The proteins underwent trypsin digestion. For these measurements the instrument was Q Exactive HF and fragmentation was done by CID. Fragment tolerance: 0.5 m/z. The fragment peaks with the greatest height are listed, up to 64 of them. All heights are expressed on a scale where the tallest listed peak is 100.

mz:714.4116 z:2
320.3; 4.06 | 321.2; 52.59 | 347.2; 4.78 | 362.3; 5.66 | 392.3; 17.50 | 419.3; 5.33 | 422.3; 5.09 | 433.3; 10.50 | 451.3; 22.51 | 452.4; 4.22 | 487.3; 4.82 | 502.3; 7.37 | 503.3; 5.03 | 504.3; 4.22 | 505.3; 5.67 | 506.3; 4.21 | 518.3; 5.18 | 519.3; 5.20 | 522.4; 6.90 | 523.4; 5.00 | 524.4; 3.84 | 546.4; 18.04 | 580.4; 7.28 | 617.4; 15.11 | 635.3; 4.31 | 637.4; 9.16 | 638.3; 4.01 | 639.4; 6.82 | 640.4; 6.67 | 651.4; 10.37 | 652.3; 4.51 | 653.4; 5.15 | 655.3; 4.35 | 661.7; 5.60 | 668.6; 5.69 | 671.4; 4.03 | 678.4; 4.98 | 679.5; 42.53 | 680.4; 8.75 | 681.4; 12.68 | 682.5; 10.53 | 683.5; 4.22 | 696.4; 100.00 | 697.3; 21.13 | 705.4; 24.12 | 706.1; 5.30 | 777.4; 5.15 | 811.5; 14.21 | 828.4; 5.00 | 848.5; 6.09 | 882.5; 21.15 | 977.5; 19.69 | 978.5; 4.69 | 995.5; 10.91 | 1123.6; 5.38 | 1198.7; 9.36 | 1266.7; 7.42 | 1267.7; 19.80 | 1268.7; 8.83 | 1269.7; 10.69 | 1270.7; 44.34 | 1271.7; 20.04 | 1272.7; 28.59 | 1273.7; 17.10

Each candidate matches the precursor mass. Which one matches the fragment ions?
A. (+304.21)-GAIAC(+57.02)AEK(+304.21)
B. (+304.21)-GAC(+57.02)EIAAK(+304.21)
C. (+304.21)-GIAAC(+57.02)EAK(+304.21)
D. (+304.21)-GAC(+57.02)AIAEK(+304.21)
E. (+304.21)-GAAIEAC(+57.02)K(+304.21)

Option A, (+304.21)-GAIAC(+57.02)AEK(+304.21). Matched b and y ion counts: 13 for A, 7 for B, 10 for C, 9 for D and 9 for E.

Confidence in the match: firm
Peak annotations: 451.3 -> y1, 580.4 -> y2, 651.4 -> y3, 811.5 -> y4, 882.5 -> y5, 995.5 -> y6, 362.3 -> b1, 433.3 -> b2, 546.4 -> b3, 617.4 -> b4, 777.4 -> b5, 848.5 -> b6, 977.5 -> b7, 518.3 -> a3, 705.4 -> precursor-H2O^2, 452.4 -> y1 iso1, 652.3 -> y3 iso1